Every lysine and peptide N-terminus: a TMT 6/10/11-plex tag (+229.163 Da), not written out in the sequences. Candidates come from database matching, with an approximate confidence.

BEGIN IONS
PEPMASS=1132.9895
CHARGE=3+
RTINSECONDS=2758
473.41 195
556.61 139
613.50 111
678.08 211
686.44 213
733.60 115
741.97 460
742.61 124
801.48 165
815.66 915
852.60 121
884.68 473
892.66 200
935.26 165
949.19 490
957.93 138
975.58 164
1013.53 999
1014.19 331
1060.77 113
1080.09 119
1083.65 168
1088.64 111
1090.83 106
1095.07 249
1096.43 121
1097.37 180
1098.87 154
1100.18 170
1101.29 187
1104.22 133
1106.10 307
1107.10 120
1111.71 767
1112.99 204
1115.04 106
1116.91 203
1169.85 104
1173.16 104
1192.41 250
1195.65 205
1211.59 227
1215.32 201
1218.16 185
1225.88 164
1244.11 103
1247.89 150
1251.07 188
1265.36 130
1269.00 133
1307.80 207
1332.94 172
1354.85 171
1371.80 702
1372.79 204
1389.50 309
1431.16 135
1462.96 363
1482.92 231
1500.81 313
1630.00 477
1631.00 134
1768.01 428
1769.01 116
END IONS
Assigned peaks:
- 473.41: y2
- 613.50: b7++
- 678.08: b8++
- 686.44: y9++
- 733.60: y4
- 741.97: b9++
- 815.66: b10++
- 884.68: y13++
- 892.66: b12++
- 949.19: b13++
- 957.93: y14++
- 975.58: y6
- 1013.53: b14++
- 1088.64: y7
- 1211.59: b17++
- 1225.88: b7
- 1269.00: b18++
- 1332.94: b19++
- 1354.85: b8
- 1371.80: y9
- 1372.79: y9 iso1
- 1389.50: b20++
- 1462.96: b21++
- 1482.92: b9
- 1500.81: y10
- 1630.00: b10
- 1631.00: b10 iso1
- 1768.01: y13
- 1769.01: y13 iso1
Best candidate: GIKNQLIEQFPGIEPWLNQIM[+15.9949]PK 0.99
Mods: oxidation on M21 | Theoretical neutral mass: 3395.9248 Da | Precursor mass error: +6.4 ppm | Explained intensity: 58% | Bonds covered: 13 of 22 | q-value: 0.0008 | From protein: Malignant T-cell-amplified sequence 1 (MCTS1, Q9ULC4) | Protein positions: 24-46 | Residues whose order the peaks leave open: G1-I7, P11-G12, P15-W16, P22-K23

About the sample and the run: Source organism: Homo sapiens. For digestion, trypsin was used. Fragment spectra were generated by CID and measured on Orbitrap Fusion Lumos. Fragment masses are of low resolution, good to about 0.5 m/z.